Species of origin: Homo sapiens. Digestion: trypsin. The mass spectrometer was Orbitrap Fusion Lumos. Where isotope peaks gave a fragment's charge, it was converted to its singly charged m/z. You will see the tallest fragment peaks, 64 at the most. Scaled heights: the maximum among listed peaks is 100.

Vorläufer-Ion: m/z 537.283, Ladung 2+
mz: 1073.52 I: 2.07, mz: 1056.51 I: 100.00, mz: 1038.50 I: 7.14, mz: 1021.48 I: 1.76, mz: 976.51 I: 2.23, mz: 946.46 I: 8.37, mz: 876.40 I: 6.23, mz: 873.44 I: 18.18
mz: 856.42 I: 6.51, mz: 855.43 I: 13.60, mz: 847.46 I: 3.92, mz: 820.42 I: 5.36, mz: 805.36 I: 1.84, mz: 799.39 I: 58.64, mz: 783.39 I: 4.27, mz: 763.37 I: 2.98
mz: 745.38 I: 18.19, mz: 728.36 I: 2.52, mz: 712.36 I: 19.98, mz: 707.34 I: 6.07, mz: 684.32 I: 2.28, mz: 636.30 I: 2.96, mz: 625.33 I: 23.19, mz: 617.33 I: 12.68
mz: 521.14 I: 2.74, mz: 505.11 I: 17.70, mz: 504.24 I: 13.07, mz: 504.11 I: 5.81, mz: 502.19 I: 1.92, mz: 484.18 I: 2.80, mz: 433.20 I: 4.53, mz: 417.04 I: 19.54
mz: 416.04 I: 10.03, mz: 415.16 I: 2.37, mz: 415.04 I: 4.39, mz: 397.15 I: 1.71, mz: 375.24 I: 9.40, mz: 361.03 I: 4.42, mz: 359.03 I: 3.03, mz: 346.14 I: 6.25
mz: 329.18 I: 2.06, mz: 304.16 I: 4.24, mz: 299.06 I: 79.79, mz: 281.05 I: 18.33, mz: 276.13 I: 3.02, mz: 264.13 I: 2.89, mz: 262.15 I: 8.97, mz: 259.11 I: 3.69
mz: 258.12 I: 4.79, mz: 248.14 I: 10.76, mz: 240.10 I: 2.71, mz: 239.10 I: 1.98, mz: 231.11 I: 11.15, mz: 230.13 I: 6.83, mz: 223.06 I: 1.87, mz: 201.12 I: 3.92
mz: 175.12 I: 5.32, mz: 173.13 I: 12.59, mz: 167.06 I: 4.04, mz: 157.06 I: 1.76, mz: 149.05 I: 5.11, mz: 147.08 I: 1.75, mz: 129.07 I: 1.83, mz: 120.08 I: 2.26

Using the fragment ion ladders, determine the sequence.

From precursor m/z 537.283 and charge 2+, the neutral mass comes to 1072.551 Da.

y ladder (C-terminus first), start = water + proton (19.018):
y1 175.12: +156.10 = R
y2 304.16: +129.04 = E
y3 433.20: +129.04 = E
y4 504.24: +71.04 = A
y5 617.33: +113.09 = L/I
y6 745.38: +128.05 = Q
y7 873.44: +128.06 = Q
MH+ exceeds the last y ion by 200.12, corresponding to possibly L/I + S, or T + V (order not shown)

From a start of one proton (1.007), the b ions read from the N-terminal end:
b2 201.12: +200.11 = possibly L/I + S, or T + V (order not shown)
b3 329.18: +128.06 = Q

Together the steps give [200.11 Da]QQLAEER, with each open stretch written as its mass. Read L as L or I.

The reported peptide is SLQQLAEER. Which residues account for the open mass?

SL weighs 200.116, for the gap of 200.11.
The peptide's calculated mass is 1072.551 Da.

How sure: 0.99
Assigned peaks: y6 at 745.38; y7 at 873.44; y7-H2O at 855.43; y4 at 504.24; y5 at 617.33; a2 at 173.13; y7-NH3 at 856.42; y1 at 175.12; y3 at 433.20; y2 at 304.16; b2 at 201.12; y6-NH3 at 728.36; b3 at 329.18